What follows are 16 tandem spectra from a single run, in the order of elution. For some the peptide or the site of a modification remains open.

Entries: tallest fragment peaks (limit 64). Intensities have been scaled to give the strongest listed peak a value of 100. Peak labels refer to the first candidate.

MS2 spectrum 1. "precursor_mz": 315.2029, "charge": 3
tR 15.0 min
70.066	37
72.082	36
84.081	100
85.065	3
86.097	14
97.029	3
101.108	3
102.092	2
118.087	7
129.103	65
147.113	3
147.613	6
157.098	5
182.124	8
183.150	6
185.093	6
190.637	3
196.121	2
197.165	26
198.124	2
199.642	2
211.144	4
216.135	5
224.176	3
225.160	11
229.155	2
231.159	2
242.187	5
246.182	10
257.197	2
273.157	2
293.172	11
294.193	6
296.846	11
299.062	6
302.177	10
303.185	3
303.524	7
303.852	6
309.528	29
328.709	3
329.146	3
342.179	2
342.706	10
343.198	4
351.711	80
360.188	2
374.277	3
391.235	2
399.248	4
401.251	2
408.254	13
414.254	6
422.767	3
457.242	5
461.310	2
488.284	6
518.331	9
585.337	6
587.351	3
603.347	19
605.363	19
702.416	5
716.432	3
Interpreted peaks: 70.066 -> immonium P | 72.082 -> immonium V | 84.081 -> immonium K-17 | 86.097 -> immonium L/I | 101.108 -> a1 | 118.087 -> y1 | 157.098 -> PS-28 internal | 183.150 -> LP-28 internal | 185.093 -> PS internal | 198.124 -> SK-18 internal | 211.144 -> LP internal | 216.135 -> SK internal | 224.176 -> b2-18 | 225.160 -> b2-17 | 229.155 -> y2-17 | 231.159 -> y4(2+) | 242.187 -> b2 | 246.182 -> y2 | 257.197 -> KK internal | 273.157 -> GSK internal | 303.185 -> y6(2+) | 309.528 -> p-17(3+) | 329.146 -> PSGS internal | 342.706 -> y7-18(2+) | 343.198 -> y7-17(2+) | 351.711 -> y7(2+) | 360.188 -> SGSK internal | 374.277 -> y3 | 399.248 -> y8-18(2+) | 401.251 -> GSKK internal | 408.254 -> y8(2+) | 457.242 -> PSGSK internal | 461.310 -> y4 | 518.331 -> y5 | 585.337 -> PSGSKK internal | 587.351 -> y6-18 | 605.363 -> y6 | 702.416 -> y7
Plausible peptides:
* KLPSGSKKV | 0.99
Matched intensity: 67% | Precursor neutral mass: 942.587 Da

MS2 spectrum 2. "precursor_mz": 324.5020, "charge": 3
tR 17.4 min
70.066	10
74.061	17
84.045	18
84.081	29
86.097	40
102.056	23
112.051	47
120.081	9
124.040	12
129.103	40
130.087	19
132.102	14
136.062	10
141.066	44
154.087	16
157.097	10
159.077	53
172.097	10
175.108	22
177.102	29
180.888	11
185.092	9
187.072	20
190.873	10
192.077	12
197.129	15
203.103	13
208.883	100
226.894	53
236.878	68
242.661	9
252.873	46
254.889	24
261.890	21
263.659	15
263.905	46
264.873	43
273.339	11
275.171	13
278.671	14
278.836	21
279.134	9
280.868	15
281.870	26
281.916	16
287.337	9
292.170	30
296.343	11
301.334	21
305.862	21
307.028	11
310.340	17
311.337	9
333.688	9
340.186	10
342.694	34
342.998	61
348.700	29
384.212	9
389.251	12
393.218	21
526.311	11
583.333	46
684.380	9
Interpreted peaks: 74.061 -> immonium T | 84.045 -> immonium E-18 | 86.097 -> immonium L/I | 102.056 -> immonium E | 132.102 -> y1 | 159.077 -> a2 | 187.072 -> b2 | 263.659 -> y4(2+) | 292.170 -> y5(2+) | 333.688 -> y6-18(2+) | 342.694 -> y6(2+) | 384.212 -> y7-18(2+) | 389.251 -> y3 | 393.218 -> y7(2+) | 526.311 -> y4 | 583.333 -> y5 | 684.380 -> y6
Plausible peptides:
* GETTGHRTL | 0.99
Matched intensity: 25% | Precursor neutral mass: 970.484 Da

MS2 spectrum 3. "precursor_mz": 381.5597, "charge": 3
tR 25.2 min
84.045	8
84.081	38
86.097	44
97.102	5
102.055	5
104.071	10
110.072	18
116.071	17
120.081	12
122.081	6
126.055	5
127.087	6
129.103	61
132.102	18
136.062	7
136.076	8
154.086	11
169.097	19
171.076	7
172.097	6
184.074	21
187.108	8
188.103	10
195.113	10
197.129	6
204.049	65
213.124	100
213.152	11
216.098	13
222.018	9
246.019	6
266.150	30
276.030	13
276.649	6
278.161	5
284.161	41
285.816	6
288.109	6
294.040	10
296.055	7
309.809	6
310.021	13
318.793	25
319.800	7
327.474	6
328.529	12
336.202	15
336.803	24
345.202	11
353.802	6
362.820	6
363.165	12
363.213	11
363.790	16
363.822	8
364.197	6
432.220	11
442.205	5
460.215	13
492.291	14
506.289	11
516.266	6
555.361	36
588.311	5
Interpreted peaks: 84.045 -> immonium E-18 | 84.081 -> immonium K-17 | 86.097 -> immonium L/I | 102.055 -> immonium E | 132.102 -> y1 | 432.220 -> a4 | 442.205 -> b4-18 | 460.215 -> b4 | 506.289 -> b9(2+) | 555.361 -> y5 | 588.311 -> b5
Plausible peptides:
* RESSKPRAVL | 0.90
Matched intensity: 20% | Precursor neutral mass: 1141.657 Da

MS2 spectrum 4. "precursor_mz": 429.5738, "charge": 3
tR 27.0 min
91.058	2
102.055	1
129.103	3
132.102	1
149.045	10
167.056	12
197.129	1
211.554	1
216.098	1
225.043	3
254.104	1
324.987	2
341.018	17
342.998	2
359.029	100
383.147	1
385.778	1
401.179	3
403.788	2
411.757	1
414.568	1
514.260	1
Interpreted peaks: 102.055 -> immonium E | 132.102 -> y1 | 401.179 -> b3 | 514.260 -> b4
Plausible peptides:
* REDLEKKQQL | 0.90
Matched intensity: 4% | Precursor neutral mass: 1285.700 Da

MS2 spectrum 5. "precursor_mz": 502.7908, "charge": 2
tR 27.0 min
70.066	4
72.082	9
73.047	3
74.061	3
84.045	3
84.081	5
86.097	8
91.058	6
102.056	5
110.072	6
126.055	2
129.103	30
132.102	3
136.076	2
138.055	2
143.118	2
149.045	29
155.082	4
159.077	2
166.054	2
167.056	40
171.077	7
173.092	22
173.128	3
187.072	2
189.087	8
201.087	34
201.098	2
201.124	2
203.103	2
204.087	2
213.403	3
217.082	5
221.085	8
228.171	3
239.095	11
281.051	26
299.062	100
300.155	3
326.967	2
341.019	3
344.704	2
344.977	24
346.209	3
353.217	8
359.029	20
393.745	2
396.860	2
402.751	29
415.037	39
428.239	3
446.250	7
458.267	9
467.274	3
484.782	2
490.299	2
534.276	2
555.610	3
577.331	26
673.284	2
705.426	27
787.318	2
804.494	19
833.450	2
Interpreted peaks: 72.082 -> immonium V | 74.061 -> immonium T | 84.045 -> immonium E-18 | 84.081 -> immonium K-17 | 86.097 -> immonium L/I | 102.056 -> immonium E | 132.102 -> y1 | 173.092 -> a2 | 201.087 -> b2 | 300.155 -> b3 | 344.704 -> y6-17(2+) | 353.217 -> y6(2+) | 393.745 -> y7-18(2+) | 402.751 -> y7(2+) | 428.239 -> b8-18(2+) | 458.267 -> y8-18(2+) | 467.274 -> y8(2+) | 490.299 -> y4 | 577.331 -> y5 | 705.426 -> y6 | 804.494 -> y7
Plausible peptides:
* AEVKSRTTL | 0.99
Matched intensity: 34% | Precursor neutral mass: 1003.567 Da

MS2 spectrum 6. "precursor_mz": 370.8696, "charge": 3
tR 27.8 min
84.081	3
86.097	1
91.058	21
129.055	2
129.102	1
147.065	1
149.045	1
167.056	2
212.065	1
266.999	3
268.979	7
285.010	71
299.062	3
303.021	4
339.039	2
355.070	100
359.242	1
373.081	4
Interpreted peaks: 84.081 -> immonium K-17 | 86.097 -> immonium L/I | 359.242 -> y3
Plausible peptides:
* KEEEVHARL | 0.60
* another sequence or form | 0.40
Precursor neutral mass: 1109.587 Da

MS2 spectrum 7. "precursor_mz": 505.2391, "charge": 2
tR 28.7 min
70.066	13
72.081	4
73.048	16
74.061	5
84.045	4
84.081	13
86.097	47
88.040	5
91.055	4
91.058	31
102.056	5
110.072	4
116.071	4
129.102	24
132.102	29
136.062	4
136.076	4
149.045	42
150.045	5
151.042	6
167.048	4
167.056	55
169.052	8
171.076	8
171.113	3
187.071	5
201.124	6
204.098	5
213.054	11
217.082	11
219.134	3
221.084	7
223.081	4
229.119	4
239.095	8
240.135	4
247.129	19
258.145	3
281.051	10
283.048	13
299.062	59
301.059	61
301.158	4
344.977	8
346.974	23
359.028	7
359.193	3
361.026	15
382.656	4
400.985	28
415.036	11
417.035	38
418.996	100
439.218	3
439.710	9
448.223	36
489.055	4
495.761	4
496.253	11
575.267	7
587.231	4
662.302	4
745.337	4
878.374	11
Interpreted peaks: 74.061 -> immonium T | 84.045 -> immonium E-18 | 84.081 -> immonium K-17 | 86.097 -> immonium L/I | 88.040 -> immonium D | 102.056 -> immonium E | 132.102 -> y1 | 229.119 -> y2-18 | 240.135 -> b2-18 | 247.129 -> y2 | 258.145 -> b2 | 359.193 -> b3 | 575.267 -> b5 | 662.302 -> b6 | 745.337 -> b7-18 | 878.374 -> b8
Plausible peptides:
* KETSESTDL | 0.90
Matched intensity: 18% | Precursor neutral mass: 1008.464 Da

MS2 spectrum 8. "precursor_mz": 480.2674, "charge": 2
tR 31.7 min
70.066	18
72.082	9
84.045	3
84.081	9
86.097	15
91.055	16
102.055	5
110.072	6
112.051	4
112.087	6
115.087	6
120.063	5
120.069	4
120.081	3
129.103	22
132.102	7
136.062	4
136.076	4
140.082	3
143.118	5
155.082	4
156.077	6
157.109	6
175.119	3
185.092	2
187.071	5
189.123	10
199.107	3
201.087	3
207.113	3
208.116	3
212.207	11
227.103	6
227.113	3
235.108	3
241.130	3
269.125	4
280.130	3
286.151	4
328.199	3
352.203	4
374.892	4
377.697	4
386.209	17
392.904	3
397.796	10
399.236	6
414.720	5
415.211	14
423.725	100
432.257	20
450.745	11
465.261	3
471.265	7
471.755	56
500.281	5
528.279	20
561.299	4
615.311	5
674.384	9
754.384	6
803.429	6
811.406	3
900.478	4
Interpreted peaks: 84.045 -> immonium E-18 | 86.097 -> immonium L/I | 102.055 -> immonium E | 112.087 -> immonium R-17 | 132.102 -> y1 | 189.123 -> y2 | 208.116 -> y4-17(2+) | 269.125 -> b2-17 | 286.151 -> b2 | 328.199 -> y3-17 | 377.697 -> b6-17(2+) | 386.209 -> b6(2+) | 399.236 -> b3 | 414.720 -> b7(2+) | 432.257 -> y4 | 471.265 -> p-18(2+) | 471.755 -> p-17(2+) | 500.281 -> a4 | 528.279 -> b4 | 561.299 -> y5 | 615.311 -> b5 | 674.384 -> y6 | 754.384 -> b6-17 | 803.429 -> y7 | 811.406 -> b7-17
Plausible peptides:
* REIESRGL | 0.99
Matched intensity: 41% | Precursor neutral mass: 958.520 Da

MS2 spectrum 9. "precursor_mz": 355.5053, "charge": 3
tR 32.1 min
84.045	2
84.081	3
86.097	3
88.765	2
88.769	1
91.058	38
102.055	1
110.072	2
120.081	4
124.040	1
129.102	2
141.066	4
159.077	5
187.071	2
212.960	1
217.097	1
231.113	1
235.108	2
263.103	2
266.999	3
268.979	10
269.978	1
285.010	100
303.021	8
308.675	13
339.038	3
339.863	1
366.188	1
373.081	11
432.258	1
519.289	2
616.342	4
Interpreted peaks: 84.045 -> immonium E-18 | 84.081 -> immonium K-17 | 102.055 -> immonium E | 120.081 -> immonium F | 159.077 -> a2 | 187.071 -> b2 | 308.675 -> y5(2+) | 366.188 -> y6(2+) | 432.258 -> y3 | 519.289 -> y4 | 616.342 -> y5
Plausible peptides:
* GEFDPSKER | 0.90
Matched intensity: 17% | Precursor neutral mass: 1063.494 Da

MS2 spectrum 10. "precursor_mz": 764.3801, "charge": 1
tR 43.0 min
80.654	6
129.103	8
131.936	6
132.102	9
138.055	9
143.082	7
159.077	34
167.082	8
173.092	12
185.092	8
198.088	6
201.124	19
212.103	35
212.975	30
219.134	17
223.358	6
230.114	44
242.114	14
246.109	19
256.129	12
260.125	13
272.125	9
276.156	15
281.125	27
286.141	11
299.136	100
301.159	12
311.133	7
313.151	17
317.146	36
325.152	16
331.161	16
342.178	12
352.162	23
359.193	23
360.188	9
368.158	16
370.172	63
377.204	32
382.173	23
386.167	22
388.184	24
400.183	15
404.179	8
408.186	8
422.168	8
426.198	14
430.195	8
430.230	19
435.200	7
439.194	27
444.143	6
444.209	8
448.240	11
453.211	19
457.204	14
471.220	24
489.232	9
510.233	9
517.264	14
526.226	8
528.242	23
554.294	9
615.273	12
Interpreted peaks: 132.102 -> y1 | 143.082 -> AA internal | 159.077 -> b2 | 173.092 -> AT internal | 201.124 -> y2-18 | 219.134 -> y2 | 230.114 -> b3 | 242.114 -> SAT-18 internal | 246.109 -> TGS internal | 260.125 -> SAT internal | 276.156 -> y3 | 299.136 -> b4-18 | 317.146 -> b4 | 331.161 -> ASAT internal | 359.193 -> y4-18 | 360.188 -> a5 | 370.172 -> b5-18 | 377.204 -> y4 | 388.184 -> b5 | 430.230 -> y5-18 | 448.240 -> y5 | 471.220 -> b6-18 | 489.232 -> b6 | 517.264 -> y6-18 | 528.242 -> b7-18 | 615.273 -> b8-18
Plausible peptides:
* SAASATGSL | 0.99
Matched intensity: 56% | Precursor neutral mass: 763.373 Da

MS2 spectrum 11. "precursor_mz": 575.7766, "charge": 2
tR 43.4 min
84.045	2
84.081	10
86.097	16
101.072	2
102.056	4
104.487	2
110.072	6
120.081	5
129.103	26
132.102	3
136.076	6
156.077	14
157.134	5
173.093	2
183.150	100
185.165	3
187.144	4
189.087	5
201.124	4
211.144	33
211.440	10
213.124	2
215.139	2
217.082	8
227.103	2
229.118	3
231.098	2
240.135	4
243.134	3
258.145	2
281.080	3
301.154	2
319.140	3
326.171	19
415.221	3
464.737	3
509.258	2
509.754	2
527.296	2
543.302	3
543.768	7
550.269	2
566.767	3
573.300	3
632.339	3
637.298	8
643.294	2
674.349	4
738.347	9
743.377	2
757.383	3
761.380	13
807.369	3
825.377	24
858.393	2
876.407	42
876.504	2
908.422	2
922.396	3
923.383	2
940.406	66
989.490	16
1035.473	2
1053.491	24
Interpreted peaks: 86.097 -> immonium L/I | 183.150 -> a2 | 189.087 -> ST internal | 201.124 -> LD-28 internal | 211.144 -> b2 | 217.082 -> y2-64 | 229.118 -> LD internal | 281.080 -> y2 | 326.171 -> b3 | 509.258 -> b9(2+) | 550.269 -> y4 | 566.767 -> p-18(2+) | 573.300 -> y5-64 | 637.298 -> y5 | 674.349 -> y6-64 | 738.347 -> y6 | 757.383 -> b7 | 761.380 -> y7-64 | 807.369 -> y7-18 | 825.377 -> y7 | 876.407 -> y8-64 | 922.396 -> y8-18 | 923.383 -> y8-17 | 940.406 -> y8 | 989.490 -> y9-64 | 1035.473 -> y9-18 | 1053.491 -> y9
Plausible peptides:
* PLDSTSRIM[+15.9949]D | 0.99
Matched intensity: 73% | Precursor neutral mass: 1149.539 Da

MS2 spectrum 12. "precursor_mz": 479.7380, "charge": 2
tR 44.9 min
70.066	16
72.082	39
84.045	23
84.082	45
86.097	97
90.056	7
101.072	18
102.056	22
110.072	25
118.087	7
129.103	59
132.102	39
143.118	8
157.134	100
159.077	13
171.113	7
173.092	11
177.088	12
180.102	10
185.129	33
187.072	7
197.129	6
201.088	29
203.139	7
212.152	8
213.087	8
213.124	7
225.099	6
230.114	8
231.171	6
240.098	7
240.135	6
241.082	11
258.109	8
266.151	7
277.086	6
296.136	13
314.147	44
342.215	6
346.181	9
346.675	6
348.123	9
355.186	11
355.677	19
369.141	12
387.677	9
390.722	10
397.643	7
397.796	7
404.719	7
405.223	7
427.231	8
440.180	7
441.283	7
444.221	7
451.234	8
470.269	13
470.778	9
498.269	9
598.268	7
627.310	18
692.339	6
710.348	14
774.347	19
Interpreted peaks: 84.045 -> immonium E-18 | 86.097 -> immonium L/I | 90.056 -> y1 | 102.056 -> immonium E | 110.072 -> immonium H | 157.134 -> a2 | 159.077 -> y2-18 | 177.088 -> y2 | 185.129 -> b2 | 296.136 -> y3-18 | 314.147 -> y3 | 348.123 -> M[+15.9949]EA internal | 355.677 -> y7-64(2+) | 387.677 -> y7(2+) | 427.231 -> y4 | 444.221 -> y8(2+) | 451.234 -> EAIH internal | 498.269 -> y5 | 627.310 -> y6 | 710.348 -> y7-64 | 774.347 -> y7
Plausible peptides:
* ALM[+15.9949]EAIHSA | 0.99
Matched intensity: 49% | Precursor neutral mass: 957.461 Da

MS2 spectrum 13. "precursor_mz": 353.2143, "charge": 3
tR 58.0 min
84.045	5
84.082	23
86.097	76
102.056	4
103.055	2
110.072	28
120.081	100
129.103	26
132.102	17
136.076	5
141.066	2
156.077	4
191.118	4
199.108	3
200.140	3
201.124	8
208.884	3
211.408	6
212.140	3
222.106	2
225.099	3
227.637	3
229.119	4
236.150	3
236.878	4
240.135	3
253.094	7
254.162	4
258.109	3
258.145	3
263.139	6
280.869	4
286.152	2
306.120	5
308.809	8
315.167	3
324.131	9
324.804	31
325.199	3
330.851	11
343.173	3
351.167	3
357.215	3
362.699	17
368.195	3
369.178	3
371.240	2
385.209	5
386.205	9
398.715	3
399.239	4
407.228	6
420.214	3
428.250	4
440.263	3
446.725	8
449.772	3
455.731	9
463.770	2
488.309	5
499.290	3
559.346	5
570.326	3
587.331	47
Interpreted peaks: 84.045 -> immonium E-18 | 84.082 -> immonium K-17 | 86.097 -> immonium L/I | 102.056 -> immonium E | 132.102 -> y1 | 240.135 -> b2-18 | 258.145 -> b2 | 315.167 -> AKD internal | 357.215 -> KDL internal | 368.195 -> b3-18 | 369.178 -> b3-17 | 386.205 -> b3 | 398.715 -> b7-17(2+) | 407.228 -> b7(2+) | 428.250 -> IAKD internal | 463.770 -> b8(2+) | 488.309 -> y4 | 499.290 -> b4 | 559.346 -> y5 | 570.326 -> b5
Plausible peptides:
* KEQIAKDLL | 0.99
Matched intensity: 31% | Precursor neutral mass: 1056.621 Da

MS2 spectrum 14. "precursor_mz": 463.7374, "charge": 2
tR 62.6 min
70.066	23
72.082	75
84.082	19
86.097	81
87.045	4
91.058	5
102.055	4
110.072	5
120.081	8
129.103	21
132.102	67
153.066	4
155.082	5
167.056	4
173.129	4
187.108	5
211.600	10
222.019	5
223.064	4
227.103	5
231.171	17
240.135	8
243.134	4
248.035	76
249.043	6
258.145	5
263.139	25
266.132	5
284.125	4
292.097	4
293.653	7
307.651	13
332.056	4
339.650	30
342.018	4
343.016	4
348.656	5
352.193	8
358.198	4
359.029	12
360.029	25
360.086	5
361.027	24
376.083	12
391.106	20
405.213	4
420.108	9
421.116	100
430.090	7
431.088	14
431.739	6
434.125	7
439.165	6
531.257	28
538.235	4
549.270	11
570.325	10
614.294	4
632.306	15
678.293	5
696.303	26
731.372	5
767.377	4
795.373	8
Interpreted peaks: 72.082 -> immonium V | 84.082 -> immonium K-17 | 86.097 -> immonium L/I | 102.055 -> immonium E | 120.081 -> immonium F | 132.102 -> y1 | 231.171 -> y2 | 240.135 -> b2-18 | 258.145 -> b2 | 266.132 -> b5-18(2+) | 292.097 -> GSM[+15.9949] internal | 339.650 -> b6-18(2+) | 348.656 -> b6(2+) | 405.213 -> b3 | 431.739 -> p-64(2+) | 439.165 -> FGSM[+15.9949] internal | 531.257 -> b5-18 | 549.270 -> b5 | 632.306 -> b6-64 | 678.293 -> b6-18 | 696.303 -> b6 | 731.372 -> b7-64 | 767.377 -> a7 | 795.373 -> b7
Plausible peptides:
* KEFGSM[+15.9949]VL | 0.98
Matched intensity: 46% | Precursor neutral mass: 925.460 Da

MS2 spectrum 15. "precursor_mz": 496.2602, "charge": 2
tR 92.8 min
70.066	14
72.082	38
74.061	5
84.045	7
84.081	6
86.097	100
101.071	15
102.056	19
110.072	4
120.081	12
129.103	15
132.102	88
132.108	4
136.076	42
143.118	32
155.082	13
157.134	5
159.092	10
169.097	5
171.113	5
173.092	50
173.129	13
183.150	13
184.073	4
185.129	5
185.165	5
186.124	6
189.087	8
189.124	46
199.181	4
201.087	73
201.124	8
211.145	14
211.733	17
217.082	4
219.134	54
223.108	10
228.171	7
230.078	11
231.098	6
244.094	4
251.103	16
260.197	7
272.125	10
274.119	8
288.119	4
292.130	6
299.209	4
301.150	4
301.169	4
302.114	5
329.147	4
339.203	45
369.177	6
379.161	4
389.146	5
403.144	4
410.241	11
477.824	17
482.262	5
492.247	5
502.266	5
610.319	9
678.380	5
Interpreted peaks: 70.066 -> immonium P | 84.045 -> immonium E-18 | 86.097 -> immonium L/I | 101.071 -> immonium Q | 102.056 -> immonium E | 132.102 -> y1 | 136.076 -> immonium Y | 169.097 -> AP internal | 173.092 -> a2 | 183.150 -> PL-28 internal | 201.087 -> b2 | 201.124 -> y2-18 | 211.145 -> PL internal | 219.134 -> y2 | 223.108 -> YS-28 internal | 251.103 -> YS internal | 272.125 -> b3 | 292.130 -> QY internal | 339.203 -> PLQ internal | 369.177 -> b4 | 379.161 -> QYS internal | 410.241 -> APLQ internal | 482.262 -> b5 | 492.247 -> y4-18 | 502.266 -> PLQY internal | 610.319 -> b6
Plausible peptides:
* AEAPLQYSL | 0.99
Matched intensity: 64% | Precursor neutral mass: 990.506 Da

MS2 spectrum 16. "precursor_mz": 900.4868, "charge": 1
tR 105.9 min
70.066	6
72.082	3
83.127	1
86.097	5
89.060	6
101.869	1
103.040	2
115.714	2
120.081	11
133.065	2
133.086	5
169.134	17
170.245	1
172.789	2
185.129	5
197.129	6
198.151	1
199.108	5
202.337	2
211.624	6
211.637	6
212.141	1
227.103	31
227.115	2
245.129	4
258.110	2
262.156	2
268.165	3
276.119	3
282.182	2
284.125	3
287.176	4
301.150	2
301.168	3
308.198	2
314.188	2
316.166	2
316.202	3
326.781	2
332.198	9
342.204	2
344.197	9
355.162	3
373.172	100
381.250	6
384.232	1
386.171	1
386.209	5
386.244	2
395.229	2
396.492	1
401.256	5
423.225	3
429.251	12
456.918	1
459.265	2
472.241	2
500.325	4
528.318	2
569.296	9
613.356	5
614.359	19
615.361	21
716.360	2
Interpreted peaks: 70.066 -> immonium P | 72.082 -> immonium V | 86.097 -> immonium L/I | 120.081 -> immonium F | 169.134 -> PV-28 internal | 185.129 -> b2 | 197.129 -> PV internal | 199.108 -> PE-28 internal | 227.103 -> PE internal | 245.129 -> FP internal | 258.110 -> y3-18 | 276.119 -> y3 | 284.125 -> PEG internal | 332.198 -> b3 | 344.197 -> FPV internal | 355.162 -> y4-18 | 373.172 -> y4 | 401.256 -> a4 | 423.225 -> PVPE internal | 429.251 -> b4 | 472.241 -> y5 | 500.325 -> a5 | 528.318 -> b5 | 569.296 -> y6 | 716.360 -> y7
Plausible peptides:
* ALFPVPEGA | 0.99
Matched intensity: 65% | Precursor neutral mass: 899.480 Da

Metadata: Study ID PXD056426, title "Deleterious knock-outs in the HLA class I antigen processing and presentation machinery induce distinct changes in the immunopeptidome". Biological source: Homo sapiens. The study examines how knocking out single genes of the HLA class I antigen processing and presentation machinery (B2M, TAP1, TAP2, TAPBP, IRF2, PDIA3, ERAP1, GANAB, SPPL3, CANX, CALR) in isogenic HAP1 cells changes the presented immunopeptidome compared with wild type cells. Three biological replicates per clone were immunoprecipitated for HLA-I peptides and measured by DDA and DIA, alongside shotgun proteomics. Experimental condition: strain: HAP1; material: cultured cells; extract: HLA class I immunopeptides (W6/32 immunoprecipitation). Digestion enzyme: none used. Instrument: Q Exactive HF (fragmentation by HCD).